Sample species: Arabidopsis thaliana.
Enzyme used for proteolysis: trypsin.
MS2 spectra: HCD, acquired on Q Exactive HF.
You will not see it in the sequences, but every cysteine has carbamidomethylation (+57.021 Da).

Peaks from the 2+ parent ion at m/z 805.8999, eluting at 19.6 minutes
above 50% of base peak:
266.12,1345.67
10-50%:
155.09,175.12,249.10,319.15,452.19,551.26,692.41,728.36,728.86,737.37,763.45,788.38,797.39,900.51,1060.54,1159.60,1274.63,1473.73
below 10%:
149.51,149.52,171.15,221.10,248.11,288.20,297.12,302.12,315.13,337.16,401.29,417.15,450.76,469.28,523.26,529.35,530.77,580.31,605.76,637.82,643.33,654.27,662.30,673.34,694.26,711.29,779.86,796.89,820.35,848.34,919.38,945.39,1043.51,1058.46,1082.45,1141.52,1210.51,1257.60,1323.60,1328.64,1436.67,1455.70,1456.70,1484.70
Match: HQADVCHAYQILR
Match probability: 99%
Next best: none
Modifications: only the fixed ones
Chemical formula: C69H107N23O20S
Mass error: +4.3 ppm
Bond coverage: 12 of 12
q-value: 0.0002
Taxon: Arabidopsis thaliana
Order taken from the database: none
Interpreted peaks:
1345.67  y11
266.12  b2
1060.54  y8
728.86  y12-NH3++
1159.60  y9
1274.63  y10
249.10  b2-NH3
900.51  y7
1473.73  y12
763.45  y6
452.19  b4
728.36  y12-H2O++
175.12  y1
737.37  y12++
692.41  y5
319.15  b3-H2O
797.39  prec-NH3++
551.26  b5
248.11  b2-H2O
673.34  y11++
796.89  prec-H2O++
337.16  b3
711.29  b6
1456.70  y12-NH3
605.76  b10++
529.35  y4
288.20  y2
919.38  b8
401.29  y3
523.26  a5
848.34  b7
1328.64  y11-NH3
1436.67  b12
315.13  internal QAD
1455.70  y12-H2O
1210.51  b10
1323.60  b11
530.77  y8++
1082.45  b9
1043.51  y8-NH3
580.31  y9++
637.82  y10++
450.76  y7++
662.30  b11++
694.26  b6-NH3
1257.60  y10-NH3